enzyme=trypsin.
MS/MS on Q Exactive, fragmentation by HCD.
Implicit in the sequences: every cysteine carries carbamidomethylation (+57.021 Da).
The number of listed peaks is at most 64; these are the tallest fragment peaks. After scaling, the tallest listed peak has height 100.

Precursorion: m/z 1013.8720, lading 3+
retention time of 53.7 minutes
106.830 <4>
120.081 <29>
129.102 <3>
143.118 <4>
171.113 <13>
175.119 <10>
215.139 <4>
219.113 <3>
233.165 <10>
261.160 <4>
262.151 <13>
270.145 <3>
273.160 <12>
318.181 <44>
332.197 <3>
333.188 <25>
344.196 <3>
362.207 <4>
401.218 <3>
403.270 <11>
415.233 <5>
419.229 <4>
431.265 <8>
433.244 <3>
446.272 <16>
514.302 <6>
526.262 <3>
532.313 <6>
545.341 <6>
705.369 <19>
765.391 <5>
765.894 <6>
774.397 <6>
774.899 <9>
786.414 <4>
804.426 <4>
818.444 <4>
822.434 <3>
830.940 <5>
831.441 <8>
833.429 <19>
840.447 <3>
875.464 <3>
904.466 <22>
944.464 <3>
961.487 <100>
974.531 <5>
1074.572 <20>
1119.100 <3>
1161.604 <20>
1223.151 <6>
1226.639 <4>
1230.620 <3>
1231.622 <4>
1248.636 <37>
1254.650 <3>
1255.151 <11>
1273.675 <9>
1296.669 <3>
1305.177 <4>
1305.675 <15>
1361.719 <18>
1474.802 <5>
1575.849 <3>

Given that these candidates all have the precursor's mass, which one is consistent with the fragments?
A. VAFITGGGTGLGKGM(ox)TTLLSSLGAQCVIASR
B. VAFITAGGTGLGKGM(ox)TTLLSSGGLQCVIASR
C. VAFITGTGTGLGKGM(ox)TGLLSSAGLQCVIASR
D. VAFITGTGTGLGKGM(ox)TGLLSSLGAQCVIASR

VAFITGGGTGLGKGM(ox)TTLLSSLGAQCVIASR (A). Matches (b and y ions) = 23 for A, 16 for B, 18 for C and 20 for D.

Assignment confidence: 0.99
Explained peaks: 120.08 imm F, 143.12 a2, 171.11 b2, 175.12 y1, 215.14 internal IT, 219.11 internal AF, 233.17 internal FI-CO, 261.16 internal FI, 262.15 y2, 318.18 b3, 332.20 internal AFI, 333.19 y3, 344.20 internal FIT-H2O, 362.21 internal FIT, 403.27 a4, 419.23 internal FITG, 431.27 b4, 433.24 internal AFIT, 446.27 y4, 514.30 b5-H2O, 532.31 b5, 545.34 y5, 705.37 y6, 774.40 b17-H2O++, 774.90 b17-H2O++ M+1, 786.41 b9-H2O, 804.43 b9, 830.94 b18-H2O++, 831.44 b18-H2O++ M+1, 833.43 y7, 904.47 y8, 944.46 y9-NH3, 961.49 y9, 974.53 b11, 1074.57 y10, 1161.60 y11, 1230.62 y12-H2O, 1231.62 y12-H2O M+1, 1248.64 y12, 1254.65 y26++, 1296.67 y27-NH3++, 1305.18 y27++, 1361.72 y13, 1474.80 y14, 1575.85 y15